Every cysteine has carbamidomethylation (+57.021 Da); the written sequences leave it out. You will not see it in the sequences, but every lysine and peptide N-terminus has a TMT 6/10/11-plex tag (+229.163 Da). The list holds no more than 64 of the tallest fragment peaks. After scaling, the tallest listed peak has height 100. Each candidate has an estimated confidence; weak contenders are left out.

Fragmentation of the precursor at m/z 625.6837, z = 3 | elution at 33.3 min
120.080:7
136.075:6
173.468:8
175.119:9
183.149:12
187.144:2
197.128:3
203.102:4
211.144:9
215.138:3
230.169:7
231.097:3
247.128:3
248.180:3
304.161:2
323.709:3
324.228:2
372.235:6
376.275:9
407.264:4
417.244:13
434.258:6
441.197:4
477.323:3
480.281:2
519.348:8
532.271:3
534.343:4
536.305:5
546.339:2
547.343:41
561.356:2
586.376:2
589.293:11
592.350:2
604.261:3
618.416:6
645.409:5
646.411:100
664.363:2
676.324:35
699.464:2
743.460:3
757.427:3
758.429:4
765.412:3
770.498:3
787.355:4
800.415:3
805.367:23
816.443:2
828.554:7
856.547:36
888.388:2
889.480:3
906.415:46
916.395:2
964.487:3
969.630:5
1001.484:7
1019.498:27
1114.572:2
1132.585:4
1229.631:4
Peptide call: FGIVPILTESGDIER (0.99)
Mods: only the fixed ones
Calculated monoisotopic mass: 1874.0352 Da
Error: -3.2 ppm
Matched intensity: 81%
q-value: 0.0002
Taxon: Chaetomium thermophilum
Measured neutral mass: 1874.029 Da
Fragment annotation: 120.080 (imm. F), 175.119 (y1), 183.149 (internal PI-28), 187.144 (internal LT-28), 197.128 (internal VP), 203.102 (internal TE-28), 211.144 (internal PI), 215.138 (internal LT), 230.169 (tag ion), 231.097 (internal TE), 304.161 (y2), 324.228 (internal PIL), 417.244 (y3), 434.258 (b2), 519.348 (a3), 532.271 (y4), 547.343 (b3), 589.293 (y5), 618.416 (a4), 646.411 (b4), 676.324 (y6), 743.460 (b5), 787.355 (y7-18), 805.367 (y7), 828.554 (a6), 856.547 (b6), 906.415 (y8), 969.630 (b7), 1001.484 (y9-18), 1019.498 (y9), 1114.572 (y10-18), 1132.585 (y10), 1229.631 (y11)
Likely co-fragmented peptide: TALALAISQELGTK, 3+, precursor 625.38. Ions: 376.275 (y1), 477.323 (y2), 534.343 (y3), 586.376 (b4), 699.464 (b5), 770.498 (b6)

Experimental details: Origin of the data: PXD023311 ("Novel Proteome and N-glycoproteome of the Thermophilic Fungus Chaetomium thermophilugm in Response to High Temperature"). Organism of origin: Thermochaetoides thermophila. Recorded for this sample: strain: CGMCC 3.17990; material: mycelium; medium: CCM medium; time: 3 days growth; temperature: 30, 50 and 55 °C mixed in one TMT set; fraction: 3. The peptides result from digestion with trypsin. Note that the data were acquired on Q Exactive Plus with HCD fragmentation.